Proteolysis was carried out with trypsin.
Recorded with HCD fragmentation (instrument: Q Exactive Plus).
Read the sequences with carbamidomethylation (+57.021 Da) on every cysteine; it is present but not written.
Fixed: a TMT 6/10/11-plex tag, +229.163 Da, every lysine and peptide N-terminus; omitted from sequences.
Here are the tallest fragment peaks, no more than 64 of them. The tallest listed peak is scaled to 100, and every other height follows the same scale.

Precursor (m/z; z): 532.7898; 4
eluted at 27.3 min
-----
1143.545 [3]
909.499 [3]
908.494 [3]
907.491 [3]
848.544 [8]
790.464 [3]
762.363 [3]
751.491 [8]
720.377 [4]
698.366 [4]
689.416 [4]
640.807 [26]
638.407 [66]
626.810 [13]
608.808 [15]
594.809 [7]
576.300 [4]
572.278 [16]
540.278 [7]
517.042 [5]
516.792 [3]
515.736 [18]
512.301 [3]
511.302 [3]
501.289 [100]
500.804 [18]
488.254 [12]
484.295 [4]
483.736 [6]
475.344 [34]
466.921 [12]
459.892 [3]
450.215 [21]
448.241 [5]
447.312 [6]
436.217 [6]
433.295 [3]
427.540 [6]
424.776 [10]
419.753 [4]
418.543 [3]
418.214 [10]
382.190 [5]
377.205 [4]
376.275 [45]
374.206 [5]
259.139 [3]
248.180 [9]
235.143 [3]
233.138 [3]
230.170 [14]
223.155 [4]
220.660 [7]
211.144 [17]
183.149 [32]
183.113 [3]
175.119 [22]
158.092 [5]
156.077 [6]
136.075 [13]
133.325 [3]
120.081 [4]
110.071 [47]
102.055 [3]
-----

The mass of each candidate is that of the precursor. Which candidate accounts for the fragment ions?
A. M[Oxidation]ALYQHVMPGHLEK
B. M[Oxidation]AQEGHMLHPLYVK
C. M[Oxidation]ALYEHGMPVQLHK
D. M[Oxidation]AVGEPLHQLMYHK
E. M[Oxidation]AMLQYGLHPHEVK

B = M[Oxidation]AQEGHMLHPLYVK. Matched b and y ions: 3 for A, 17 for B, 3 for C, 3 for D and 5 for E.

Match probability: 0.99
Labelled peaks:
y1 376.28
y2 475.34
y3 638.41
y4 751.49
y5 848.54
y5²⁺ 424.78
b1 377.21
b2 448.24
b3 576.30
b5 762.36
b6²⁺ 450.22
b7²⁺ 515.74
b8 1143.55
b8²⁺ 572.28
b9²⁺ 640.81
b9³⁺ 427.54
b10³⁺ 459.89
b3-CH4SO 512.30
b5-CH4SO 698.37
p-CH4SO⁴⁺ 516.79
internal-PL-CO 183.15
internal-PL 211.14
internal-PLY 374.21
internal-HML 382.19
E immonium 102.06
H immonium 110.07
Y immonium 136.08
intact tag 230.17
p-CH4SO⁴⁺ iso1 517.04